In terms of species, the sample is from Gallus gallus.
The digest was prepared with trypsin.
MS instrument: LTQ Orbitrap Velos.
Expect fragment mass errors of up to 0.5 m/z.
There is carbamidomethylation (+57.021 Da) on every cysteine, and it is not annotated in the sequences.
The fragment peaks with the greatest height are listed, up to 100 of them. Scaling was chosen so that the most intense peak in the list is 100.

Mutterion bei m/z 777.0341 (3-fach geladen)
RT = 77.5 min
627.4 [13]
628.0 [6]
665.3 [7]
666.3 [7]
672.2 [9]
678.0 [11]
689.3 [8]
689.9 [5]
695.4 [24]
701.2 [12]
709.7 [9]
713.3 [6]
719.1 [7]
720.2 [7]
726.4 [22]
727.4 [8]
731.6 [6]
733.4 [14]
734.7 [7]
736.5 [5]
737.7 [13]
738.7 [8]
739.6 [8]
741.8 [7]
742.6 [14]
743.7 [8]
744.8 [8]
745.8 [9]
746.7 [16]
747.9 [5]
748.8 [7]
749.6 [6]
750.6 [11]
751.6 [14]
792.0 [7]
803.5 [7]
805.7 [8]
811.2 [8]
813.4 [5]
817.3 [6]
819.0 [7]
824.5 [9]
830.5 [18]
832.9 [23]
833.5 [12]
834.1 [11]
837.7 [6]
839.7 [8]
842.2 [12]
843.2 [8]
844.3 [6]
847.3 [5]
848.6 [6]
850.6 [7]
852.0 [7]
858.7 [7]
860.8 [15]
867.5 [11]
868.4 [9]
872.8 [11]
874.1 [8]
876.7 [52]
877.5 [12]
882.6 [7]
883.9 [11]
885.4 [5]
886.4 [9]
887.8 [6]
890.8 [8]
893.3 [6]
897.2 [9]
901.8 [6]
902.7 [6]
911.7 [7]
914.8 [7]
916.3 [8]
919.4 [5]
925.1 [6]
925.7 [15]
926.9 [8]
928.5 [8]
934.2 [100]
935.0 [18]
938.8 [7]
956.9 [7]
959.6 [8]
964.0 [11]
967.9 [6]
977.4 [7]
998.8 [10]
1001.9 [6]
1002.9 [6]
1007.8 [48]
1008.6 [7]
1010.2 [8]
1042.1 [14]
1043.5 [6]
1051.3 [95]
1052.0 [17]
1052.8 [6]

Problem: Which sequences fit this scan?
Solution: DLSFDSYM(+15.99)TPTTDLPLGHFR
Conf.: confident, 99%
Alternative assignments: none

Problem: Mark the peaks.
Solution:
| m/z | ion |
|---|---|
| 627.4 | y11(2+) |
| 665.3 | b6 |
| 678.0 | y12(2+) |
| 726.4 | y6 |
| 727.4 | y6+i |
| 745.8 | b13(2+) |
| 751.6 | y13(2+) |
| 832.9 | y14(2+) |
| 876.7 | y15(2+) |
| 934.2 | y16(2+) |
| 1007.8 | y17(2+) |
| 1051.3 | y18(2+) |

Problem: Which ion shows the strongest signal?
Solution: m/z 934.2 is assigned as y16(2+), that is, the last 16 residues (DSYMTPTTDLPLGHFR), charge 2+.